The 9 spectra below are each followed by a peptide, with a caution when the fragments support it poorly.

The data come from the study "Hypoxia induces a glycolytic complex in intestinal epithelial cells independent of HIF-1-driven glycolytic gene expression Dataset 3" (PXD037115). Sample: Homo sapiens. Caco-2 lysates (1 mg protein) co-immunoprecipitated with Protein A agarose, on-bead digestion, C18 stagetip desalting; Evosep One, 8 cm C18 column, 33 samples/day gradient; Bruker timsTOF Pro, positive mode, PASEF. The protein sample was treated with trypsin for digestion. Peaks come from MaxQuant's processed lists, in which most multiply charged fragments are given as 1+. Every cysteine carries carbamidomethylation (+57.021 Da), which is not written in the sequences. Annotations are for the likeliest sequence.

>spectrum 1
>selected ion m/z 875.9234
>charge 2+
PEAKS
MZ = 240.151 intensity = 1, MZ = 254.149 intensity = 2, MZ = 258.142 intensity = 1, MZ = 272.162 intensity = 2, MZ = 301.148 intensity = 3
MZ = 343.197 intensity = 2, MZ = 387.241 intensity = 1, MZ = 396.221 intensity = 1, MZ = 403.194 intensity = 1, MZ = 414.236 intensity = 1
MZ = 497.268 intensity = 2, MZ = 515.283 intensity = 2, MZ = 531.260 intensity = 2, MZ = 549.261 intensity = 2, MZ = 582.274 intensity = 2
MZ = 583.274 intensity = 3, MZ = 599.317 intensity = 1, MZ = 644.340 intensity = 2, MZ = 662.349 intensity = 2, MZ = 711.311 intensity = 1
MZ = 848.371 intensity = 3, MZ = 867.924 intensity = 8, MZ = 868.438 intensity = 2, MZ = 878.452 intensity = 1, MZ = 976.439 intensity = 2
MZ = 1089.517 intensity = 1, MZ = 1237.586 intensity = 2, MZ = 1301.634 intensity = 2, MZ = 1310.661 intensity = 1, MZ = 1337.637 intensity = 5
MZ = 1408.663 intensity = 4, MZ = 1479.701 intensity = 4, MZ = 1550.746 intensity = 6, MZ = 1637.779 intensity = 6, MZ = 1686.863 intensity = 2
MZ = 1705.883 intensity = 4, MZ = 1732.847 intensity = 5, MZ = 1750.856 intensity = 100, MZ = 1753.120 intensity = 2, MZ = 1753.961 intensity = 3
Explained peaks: 1750.856 [precursor]; 1637.779 [y(14)]; 1550.746 [y(13)]; 1337.637 [y(10)]; 1408.663 [y(11)]; 1479.701 [y(12)]; 848.371 [y(6)]; 644.340 [b(7)-H2O]; 582.274 [y(4)]; 254.149 [b(3)-H2O]; 662.349 [b(7)]; 515.283 [b(6)]; 272.162 [b(3)]; 976.439 [y(7)]; 343.197 [b(4)]; 497.268 [b(6)-H2O]; 711.311 [y(5)]; 414.236 [b(5)]; 396.221 [b(5)-H2O]; 1089.517 [y(8)]; 258.142 [y(2)-NH3]
Best candidate: ISAAATFIQHECFQK
Assignment confidence: 99%
Lower-ranked matches: none close
Precursor mass error: -10.6 ppm; Taxon: Homo sapiens

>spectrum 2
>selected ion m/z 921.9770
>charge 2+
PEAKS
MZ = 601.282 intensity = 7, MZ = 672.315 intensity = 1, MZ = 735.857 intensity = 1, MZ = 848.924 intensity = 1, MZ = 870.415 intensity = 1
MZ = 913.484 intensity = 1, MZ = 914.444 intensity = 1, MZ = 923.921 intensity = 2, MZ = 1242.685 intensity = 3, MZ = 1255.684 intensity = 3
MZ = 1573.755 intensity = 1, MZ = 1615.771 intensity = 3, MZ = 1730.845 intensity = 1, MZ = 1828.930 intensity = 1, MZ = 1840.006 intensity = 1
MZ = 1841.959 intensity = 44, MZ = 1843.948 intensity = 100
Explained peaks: 601.282 [b(6)]; 1242.685 [y(11)]; 913.484 [precursor-NH3^2]; 735.857 [b(14)^2]; 1573.755 [y(14)]; 848.924 [b(16)^2]
Best candidate: LGVDTDPHTNTGYVIIK
Assignment confidence: 90%
Lower-ranked matches: none close
Precursor mass error: -7.0 ppm; Taxon: Homo sapiens

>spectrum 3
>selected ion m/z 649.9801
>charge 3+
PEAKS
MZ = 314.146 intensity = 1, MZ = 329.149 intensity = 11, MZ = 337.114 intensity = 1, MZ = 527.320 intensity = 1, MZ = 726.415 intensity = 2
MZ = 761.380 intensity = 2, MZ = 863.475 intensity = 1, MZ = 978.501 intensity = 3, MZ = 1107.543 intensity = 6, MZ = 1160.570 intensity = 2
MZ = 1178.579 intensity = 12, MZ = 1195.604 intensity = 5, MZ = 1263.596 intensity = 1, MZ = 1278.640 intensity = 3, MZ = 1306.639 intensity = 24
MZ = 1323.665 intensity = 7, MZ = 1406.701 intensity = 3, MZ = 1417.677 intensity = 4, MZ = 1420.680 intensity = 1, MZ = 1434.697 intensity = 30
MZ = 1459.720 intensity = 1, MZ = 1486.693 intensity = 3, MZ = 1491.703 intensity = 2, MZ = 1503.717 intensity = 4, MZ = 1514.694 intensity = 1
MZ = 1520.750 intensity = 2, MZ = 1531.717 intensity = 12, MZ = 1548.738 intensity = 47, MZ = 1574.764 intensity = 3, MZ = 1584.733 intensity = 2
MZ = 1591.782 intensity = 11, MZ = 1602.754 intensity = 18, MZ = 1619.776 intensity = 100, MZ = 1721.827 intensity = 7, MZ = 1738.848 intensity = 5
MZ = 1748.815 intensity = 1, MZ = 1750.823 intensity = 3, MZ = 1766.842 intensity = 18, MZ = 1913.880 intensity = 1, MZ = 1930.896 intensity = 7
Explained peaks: 1619.776 [y(15)]; 1548.738 [y(14)]; 1602.754 [y(15)-NH3]; 1531.717 [y(14)-NH3]; 329.149 [b(3)]; 1486.693 [b(14)]; 1420.680 [y(13)]
Best candidate: EQAAQKKENSEGGEEEGK
Assignment confidence: 60%
Lower-ranked matches: none close

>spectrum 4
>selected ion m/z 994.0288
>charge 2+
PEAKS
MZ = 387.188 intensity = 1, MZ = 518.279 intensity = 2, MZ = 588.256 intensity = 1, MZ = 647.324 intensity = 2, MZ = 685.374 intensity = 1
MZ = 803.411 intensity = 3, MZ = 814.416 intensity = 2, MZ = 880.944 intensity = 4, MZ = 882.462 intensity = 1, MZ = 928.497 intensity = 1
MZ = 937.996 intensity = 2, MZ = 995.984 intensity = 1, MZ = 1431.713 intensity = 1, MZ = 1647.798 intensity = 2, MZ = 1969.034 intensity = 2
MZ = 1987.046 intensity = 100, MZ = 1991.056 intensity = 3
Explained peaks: 1987.046 [precursor]; 880.944 [y(15)^2]; 803.411 [y(7)]; 647.324 [y(5)]; 1647.798 [y(14)]; 518.279 [y(4)]; 814.416 [b(7)]; 685.374 [b(6)]; 1431.713 [y(12)]; 387.188 [y(3)-H2O]
Best candidate: LLLSEEEIEKGVEIEEK
Assignment confidence: 90%
Lower-ranked matches: none close
Precursor mass error: +1.1 ppm; Taxon: Homo sapiens

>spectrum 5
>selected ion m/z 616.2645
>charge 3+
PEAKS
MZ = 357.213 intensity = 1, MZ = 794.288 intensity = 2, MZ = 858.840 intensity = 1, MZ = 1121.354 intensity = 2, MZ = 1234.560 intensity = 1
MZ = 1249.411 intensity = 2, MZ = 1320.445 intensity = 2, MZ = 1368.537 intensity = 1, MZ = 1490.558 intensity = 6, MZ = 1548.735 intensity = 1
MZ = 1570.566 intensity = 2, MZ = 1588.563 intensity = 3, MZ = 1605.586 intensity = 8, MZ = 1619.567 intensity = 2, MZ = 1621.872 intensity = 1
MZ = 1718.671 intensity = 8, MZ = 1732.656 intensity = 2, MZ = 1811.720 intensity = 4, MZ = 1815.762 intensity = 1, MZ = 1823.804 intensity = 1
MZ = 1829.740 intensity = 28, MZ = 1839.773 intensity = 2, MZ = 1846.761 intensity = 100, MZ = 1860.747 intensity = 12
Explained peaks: 1605.586 [y(13)]; 1718.671 [y(14)]; 1490.558 [y(12)]; 1588.563 [y(13)-NH3]; 794.288 [y(13)-H2O^2]; 357.213 [b(3)]
Best candidate: KLDYCECGTQLCGSR
Assignment confidence: 60%
Lower-ranked matches: none close

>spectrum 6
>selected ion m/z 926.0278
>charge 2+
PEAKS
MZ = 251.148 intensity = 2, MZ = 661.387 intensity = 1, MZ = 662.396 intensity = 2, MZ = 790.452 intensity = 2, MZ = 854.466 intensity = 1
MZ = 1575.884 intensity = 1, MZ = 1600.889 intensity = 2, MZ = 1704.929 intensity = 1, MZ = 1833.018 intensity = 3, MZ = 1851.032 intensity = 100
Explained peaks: 1851.032 [precursor]; 662.396 [b(6)]; 251.148 [b(2)]; 1600.889 [y(14)]; 790.452 [b(7)]; 1575.884 [b(14)]; 1704.929 [b(15)]; 661.387 [y(5)]
Best candidate: HLVQALQASLEKEKEK
Assignment confidence: 90%
Lower-ranked matches: none close
Precursor mass error: +8.0 ppm; Taxon: Homo sapiens

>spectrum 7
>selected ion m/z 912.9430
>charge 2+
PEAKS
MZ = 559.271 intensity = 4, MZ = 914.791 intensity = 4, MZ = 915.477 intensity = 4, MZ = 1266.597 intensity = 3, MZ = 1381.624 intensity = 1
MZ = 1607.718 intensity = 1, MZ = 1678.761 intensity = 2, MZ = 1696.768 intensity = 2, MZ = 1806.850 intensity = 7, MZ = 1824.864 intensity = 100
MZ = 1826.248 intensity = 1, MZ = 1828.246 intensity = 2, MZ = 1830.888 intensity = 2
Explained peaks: 1824.864 [precursor]; 1696.768 [y(14)]; 1678.761 [b(14)]; 1381.624 [b(11)]; 1607.718 [b(13)]
Best candidate: KDNCTAKEWTFPEAK
Assignment confidence: 90%
Lower-ranked matches: none close
Precursor mass error: +11.1 ppm; Taxon: Homo sapiens

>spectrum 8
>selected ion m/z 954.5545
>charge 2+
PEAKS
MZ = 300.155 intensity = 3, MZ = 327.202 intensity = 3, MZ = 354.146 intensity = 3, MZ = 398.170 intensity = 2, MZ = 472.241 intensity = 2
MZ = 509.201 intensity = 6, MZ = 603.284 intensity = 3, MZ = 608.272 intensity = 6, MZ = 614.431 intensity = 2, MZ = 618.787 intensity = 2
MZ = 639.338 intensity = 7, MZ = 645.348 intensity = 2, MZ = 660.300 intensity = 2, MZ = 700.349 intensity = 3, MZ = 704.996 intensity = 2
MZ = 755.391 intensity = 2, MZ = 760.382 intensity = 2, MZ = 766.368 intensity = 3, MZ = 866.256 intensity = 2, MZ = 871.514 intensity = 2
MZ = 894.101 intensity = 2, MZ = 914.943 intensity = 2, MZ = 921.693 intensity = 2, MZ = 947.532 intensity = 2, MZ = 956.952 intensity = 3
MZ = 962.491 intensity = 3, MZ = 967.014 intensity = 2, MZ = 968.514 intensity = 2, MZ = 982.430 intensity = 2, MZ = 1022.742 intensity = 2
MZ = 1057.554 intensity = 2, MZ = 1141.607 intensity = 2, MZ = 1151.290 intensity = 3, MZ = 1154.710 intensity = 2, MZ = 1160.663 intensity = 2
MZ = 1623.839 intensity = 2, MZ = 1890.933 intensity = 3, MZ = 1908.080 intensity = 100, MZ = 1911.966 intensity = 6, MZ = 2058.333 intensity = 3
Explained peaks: 1908.080 [precursor]; 639.338 [b(6)]; 871.514 [y(7)]; 1154.710 [y(10)]; 614.431 [y(5)]
Best candidate: APKDQVDIAVQELLQLK
Assignment confidence: 90%
Lower-ranked matches: none close
Precursor mass error: +11.4 ppm; Taxon: Homo sapiens

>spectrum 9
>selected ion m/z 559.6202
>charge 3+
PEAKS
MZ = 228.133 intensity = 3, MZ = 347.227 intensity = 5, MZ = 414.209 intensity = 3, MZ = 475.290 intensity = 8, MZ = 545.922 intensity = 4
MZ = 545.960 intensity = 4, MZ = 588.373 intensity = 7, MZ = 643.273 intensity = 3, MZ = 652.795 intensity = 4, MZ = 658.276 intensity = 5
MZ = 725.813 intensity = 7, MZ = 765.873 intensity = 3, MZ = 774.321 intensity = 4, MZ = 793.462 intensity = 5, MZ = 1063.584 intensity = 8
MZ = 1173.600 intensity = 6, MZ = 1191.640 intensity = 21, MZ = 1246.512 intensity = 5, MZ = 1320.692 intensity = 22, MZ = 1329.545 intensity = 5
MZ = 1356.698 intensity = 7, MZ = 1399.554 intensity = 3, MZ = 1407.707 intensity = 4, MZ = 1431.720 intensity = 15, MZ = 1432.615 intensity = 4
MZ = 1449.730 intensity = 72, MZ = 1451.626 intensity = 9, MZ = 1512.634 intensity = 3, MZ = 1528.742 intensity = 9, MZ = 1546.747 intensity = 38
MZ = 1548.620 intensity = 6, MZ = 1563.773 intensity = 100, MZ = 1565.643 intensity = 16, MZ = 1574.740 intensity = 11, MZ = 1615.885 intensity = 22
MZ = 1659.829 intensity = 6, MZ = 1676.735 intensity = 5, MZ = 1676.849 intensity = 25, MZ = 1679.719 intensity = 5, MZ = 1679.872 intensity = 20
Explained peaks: 1563.773 [y(13)]; 1449.730 [y(12)]; 1546.747 [y(13)-NH3]; 1676.849 [precursor]; 1431.720 [y(12)-H2O]; 475.290 [y(4)]; 588.373 [y(5)]; 1173.600 [y(10)]; 228.133 [b(2)]
Best candidate: LNEFM[+15.9949]AGFYIITNK
Assignment confidence: 90%
Lower-ranked matches: none close
Precursor mass error: +6.4 ppm; Taxon: Homo sapiens